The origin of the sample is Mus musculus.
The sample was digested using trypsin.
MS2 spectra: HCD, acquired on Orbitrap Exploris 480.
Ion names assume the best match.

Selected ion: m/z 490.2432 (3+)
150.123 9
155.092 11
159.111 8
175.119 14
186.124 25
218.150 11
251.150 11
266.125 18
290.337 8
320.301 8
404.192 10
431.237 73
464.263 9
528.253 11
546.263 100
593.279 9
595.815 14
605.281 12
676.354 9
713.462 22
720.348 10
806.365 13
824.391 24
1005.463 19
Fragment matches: 175.119 -> y1 | 186.124 -> a2 | 251.150 -> int(IH) | 431.237 -> y4 | 464.263 -> b4 | 528.253 -> y5-H2O | 546.263 -> y5 | 824.391 -> b8 | 1005.463 -> y10
Proposed peptide: NVIHASDSVDGAQR
ID confidence: 90%
Precursor mass error: +0.8 ppm
Intensity explained: 62%
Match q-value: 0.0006
Stretches of unproven order: N1-H4, A5-S8, G11-Q13